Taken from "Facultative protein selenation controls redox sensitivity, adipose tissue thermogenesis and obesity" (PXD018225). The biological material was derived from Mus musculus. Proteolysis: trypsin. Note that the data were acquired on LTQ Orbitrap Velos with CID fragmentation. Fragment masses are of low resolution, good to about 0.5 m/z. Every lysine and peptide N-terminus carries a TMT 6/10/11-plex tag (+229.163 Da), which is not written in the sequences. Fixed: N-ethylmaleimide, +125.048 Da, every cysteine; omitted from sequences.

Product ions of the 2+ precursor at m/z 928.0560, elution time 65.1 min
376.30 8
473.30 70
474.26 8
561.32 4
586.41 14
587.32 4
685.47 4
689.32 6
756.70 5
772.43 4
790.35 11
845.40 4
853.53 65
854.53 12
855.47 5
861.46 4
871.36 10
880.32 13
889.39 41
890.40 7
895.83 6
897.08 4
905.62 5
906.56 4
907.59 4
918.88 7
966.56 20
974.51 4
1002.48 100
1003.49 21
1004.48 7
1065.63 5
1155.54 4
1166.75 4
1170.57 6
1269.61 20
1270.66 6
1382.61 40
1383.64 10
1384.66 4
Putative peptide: DSEQTVIPAVIPK
Confidence: 99%
PTMs: only the fixed ones; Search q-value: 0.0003; Protein match: Serine/threonine-protein kinase WNK1 (Wnk1, P83741); Order not shown by the fragments: D1-E3, P8-A9
Labelled peaks: y1 (376.30), y2 (473.30), y2 13C (474.26), b3 (561.32), y3 (586.41), y3 13C (587.32), y4 (685.47), b4 (689.32), b5-H2O (772.43), b5 (790.35), y6 (853.53), y6 13C (854.53), a6 (861.46), b6-H2O (871.36), b6 (889.39), b6 13C (890.40), y7 (966.56), a7 (974.51), b7 (1002.48), b7 13C (1003.49), y8 (1065.63), y9 (1166.75), b9 (1170.57), b10 (1269.61), b10 13C (1270.66), b11 (1382.61), b11 13C (1383.64)